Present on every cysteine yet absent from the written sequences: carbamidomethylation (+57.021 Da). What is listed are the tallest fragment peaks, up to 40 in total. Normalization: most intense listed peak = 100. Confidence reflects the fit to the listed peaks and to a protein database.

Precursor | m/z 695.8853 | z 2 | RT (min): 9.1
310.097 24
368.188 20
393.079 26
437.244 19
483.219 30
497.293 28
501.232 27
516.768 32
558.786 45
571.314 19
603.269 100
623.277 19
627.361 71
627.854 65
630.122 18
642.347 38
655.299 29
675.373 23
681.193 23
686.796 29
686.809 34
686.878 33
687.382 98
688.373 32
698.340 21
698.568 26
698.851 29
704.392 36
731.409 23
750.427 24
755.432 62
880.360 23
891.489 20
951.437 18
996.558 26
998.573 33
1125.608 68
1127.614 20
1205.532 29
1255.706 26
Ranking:
1. HKEQLLAAEPVR, probability 0.99
Formula: C61H103N19O18; Calculated monoisotopic mass: 1389.7728 Da; Error: -12.1 ppm; Bond coverage: 7 of 11; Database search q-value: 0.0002
Fragment annotation: 437.244 = b8-18^2 | 571.314 = y5 | 627.361 = y11^2 | 642.347 = y6 | 686.878 = p-18^2 | 687.382 = p-17^2 | 731.409 = b6-18 | 755.432 = y7 | 891.489 = b8 | 996.558 = y9 | 1125.608 = y10

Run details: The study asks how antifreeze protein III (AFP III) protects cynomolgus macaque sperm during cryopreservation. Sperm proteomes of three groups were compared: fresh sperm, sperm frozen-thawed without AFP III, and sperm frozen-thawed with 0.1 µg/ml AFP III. Experimental condition: organism: Macaca fascicularis; material: sperm. Protein cleavage by trypsin. Measurements were performed with timsTOF Pro as the instrument.